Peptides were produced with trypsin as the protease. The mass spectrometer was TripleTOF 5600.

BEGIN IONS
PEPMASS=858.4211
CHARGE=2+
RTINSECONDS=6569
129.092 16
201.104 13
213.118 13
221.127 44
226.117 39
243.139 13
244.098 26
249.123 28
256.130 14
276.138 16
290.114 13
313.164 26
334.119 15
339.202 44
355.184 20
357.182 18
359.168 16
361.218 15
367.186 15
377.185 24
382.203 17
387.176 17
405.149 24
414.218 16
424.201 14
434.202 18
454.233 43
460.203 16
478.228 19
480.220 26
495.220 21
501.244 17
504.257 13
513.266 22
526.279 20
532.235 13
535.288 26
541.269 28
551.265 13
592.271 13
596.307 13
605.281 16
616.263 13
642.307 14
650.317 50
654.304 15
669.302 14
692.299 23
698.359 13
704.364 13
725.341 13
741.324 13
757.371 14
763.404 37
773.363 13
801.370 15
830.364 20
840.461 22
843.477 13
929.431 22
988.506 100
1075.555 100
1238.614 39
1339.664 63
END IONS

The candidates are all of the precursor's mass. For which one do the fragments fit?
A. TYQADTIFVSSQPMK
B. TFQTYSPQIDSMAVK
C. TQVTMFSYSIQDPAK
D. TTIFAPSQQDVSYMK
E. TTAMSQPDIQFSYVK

Select B (TFQTYSPQIDSMAVK). The b and y ions that match come to 0 for A, 11 for B, 0 for C, 1 for D and 1 for E.

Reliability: 0.99
Identified fragments:
221.127	a2
249.123	b2
290.114	internal SMA
339.202	internal PQI
359.168	b3-H2O
377.185	b3
382.203	y7^2
454.233	internal PQID
478.228	b4
535.288	y5
650.317	y6
763.404	y7
988.506	y9
1075.555	y10
1238.614	y11
1339.664	y12